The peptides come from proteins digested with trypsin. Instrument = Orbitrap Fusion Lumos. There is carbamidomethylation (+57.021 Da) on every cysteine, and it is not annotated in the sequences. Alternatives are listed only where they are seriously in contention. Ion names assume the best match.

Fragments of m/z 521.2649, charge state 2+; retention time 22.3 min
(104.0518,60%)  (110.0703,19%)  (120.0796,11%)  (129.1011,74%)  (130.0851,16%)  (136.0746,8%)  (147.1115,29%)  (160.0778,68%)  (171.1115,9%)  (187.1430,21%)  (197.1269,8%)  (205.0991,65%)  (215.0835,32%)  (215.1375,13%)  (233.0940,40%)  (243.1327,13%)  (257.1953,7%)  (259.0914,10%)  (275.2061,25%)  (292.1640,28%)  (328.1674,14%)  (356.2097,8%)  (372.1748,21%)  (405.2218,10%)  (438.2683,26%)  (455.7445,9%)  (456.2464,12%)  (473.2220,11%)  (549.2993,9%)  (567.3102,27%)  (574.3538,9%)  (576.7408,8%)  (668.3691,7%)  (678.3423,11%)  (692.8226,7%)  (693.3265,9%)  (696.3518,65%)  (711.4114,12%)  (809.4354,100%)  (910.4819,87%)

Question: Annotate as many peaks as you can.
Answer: M immonium 104.05, y(1)-H2O 129.10, y(1)-NH3 130.09, Y immonium 136.07, y(1) 147.11, int. TL-CO 187.14, int. TL-H2O 197.13, a(2) 205.10, b(2)-H2O 215.08, int. TL 215.14, b(2) 233.09, int. LE 243.13, y(2)-H2O 257.20, int. EE 259.09, y(2) 275.21, int. YK 292.16, b(3)-H2O 328.17, int. LEE 372.17, y(6)++ 405.22, y(3) 438.27, y(7)++ 455.74, int. TLEE 473.22, y(4)-H2O 549.30, y(4) 567.31, y(5)-H2O 678.34, y(5) 696.35, y(6) 809.44, y(7) 910.48

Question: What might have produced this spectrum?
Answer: MTLEEYKK
Reliability: confident, 99%

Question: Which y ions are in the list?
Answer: y1, y2, y3, y4, y5, y6 and y7.

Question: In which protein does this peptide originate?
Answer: Suppressor of fused-like domain-containing protein (Fjoh_4684, A5FAT2), residues 1 to 8.

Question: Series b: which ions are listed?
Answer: b2.

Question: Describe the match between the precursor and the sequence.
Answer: Error in ppm: -5.7 (calculated m/z 521.2679).